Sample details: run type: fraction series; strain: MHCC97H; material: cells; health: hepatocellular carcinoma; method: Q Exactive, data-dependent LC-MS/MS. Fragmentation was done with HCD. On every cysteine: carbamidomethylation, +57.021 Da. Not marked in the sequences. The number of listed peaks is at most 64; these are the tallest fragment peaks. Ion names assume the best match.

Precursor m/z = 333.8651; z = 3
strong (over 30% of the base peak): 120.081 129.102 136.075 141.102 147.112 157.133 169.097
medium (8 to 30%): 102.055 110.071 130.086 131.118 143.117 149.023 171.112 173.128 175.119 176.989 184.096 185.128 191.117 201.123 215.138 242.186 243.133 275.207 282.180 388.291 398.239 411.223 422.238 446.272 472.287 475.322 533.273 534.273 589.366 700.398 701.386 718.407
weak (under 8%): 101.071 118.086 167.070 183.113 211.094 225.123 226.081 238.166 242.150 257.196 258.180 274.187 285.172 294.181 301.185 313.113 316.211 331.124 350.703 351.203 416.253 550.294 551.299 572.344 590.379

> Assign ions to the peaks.
imm E (102.055); y(1)-18 (129.102); y(1)-17 (130.086); a(2) (141.102); y(1) (147.112); b(2) (169.097); y(4)^2 (238.166); y(2)-18 (257.196); y(2)-17 (258.180); y(2) (275.207); b(3) (282.180); internal-ENS-18 (313.113); internal-ENS (331.124); y(6)-18^2 (350.703); y(3) (388.291); b(4) (411.223); y(7)^2 (416.253); y(4) (475.322); y(5)-17 (572.344); y(5) (589.366); y(6)-18 (700.398); y(6)-17 (701.386); y(6) (718.407)

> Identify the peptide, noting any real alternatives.
#1 PALENSLKK (confident)

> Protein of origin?
Aldo-keto reductase family 1 member C3 (AKR1C3, P42330), residues 97 to 105.